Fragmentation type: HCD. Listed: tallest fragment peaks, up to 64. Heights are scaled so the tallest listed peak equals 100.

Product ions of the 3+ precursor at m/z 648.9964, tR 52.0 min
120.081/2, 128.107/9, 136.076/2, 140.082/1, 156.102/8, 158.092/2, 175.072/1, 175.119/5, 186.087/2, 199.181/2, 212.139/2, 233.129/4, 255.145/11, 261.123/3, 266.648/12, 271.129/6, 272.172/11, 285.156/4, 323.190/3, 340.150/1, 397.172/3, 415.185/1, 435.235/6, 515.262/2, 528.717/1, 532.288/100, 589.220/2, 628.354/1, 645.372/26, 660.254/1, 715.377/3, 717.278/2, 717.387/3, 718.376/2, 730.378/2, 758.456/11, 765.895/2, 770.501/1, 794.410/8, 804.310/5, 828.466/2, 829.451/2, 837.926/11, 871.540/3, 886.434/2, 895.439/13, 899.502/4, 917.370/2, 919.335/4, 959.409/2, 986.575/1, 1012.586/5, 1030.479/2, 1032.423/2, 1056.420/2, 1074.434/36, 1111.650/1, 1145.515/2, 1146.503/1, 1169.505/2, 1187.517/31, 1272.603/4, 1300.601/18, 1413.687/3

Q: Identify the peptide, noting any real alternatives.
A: (+42.01)-LDSGASRDDDLLLPYPR
Chance of being right: 99%

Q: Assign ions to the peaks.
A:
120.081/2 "unassigned", 128.107/9 "a1", 136.076/2 "immonium Y", 140.082/1 "unassigned", 156.102/8 "b1", 158.092/2 "y1-NH3", 175.072/1 "unassigned", 175.119/5 "y1", 186.087/2 "unassigned", 199.181/2 "unassigned", 212.139/2 "unassigned", 233.129/4 "internal-PY-CO", 255.145/11 "y2-NH3", 261.123/3 "internal-PY", 266.648/12 "y4^2", 271.129/6 "b2", 272.172/11 "y2", 285.156/4 "unassigned", 323.190/3 "y5^2", 340.150/1 "b3-H2O", 397.172/3 "b4-H2O", 415.185/1 "b4", 435.235/6 "y3", 515.262/2 "y4-NH3", 528.717/1 "b10-H2O^2", 532.288/100 "y4", 589.220/2 "unassigned", 628.354/1 "unassigned", 645.372/26 "y5", 660.254/1 "unassigned", 715.377/3 "unassigned", 717.278/2 "unassigned", 717.387/3 "unassigned", 718.376/2 "unassigned", 730.378/2 "y12^2", 758.456/11 "y6", 765.895/2 "y13^2", 770.501/1 "unassigned", 794.410/8 "y14^2", 804.310/5 "unassigned", 828.466/2 "unassigned", 829.451/2 "unassigned", 837.926/11 "y15^2", 871.540/3 "y7", 886.434/2 "y16-H2O^2", 895.439/13 "y16^2", 899.502/4 "unassigned", 917.370/2 "unassigned", 919.335/4 "unassigned", 959.409/2 "b9", 986.575/1 "y8", 1012.586/5 "unassigned", 1030.479/2 "unassigned", 1032.423/2 "unassigned", 1056.420/2 "b10-H2O", 1074.434/36 "b10", 1111.650/1 "unassigned", 1145.515/2 "unassigned", 1146.503/1 "unassigned", 1169.505/2 "b11-H2O", 1187.517/31 "b11", 1272.603/4 "a12", 1300.601/18 "b12", 1413.687/3 "b13"

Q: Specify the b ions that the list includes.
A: b1, b2, b4, b9, b10, b11, b12 and b13.

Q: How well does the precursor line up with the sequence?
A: The m/z should be 648.9936 in theory, so the error is +4.4 ppm.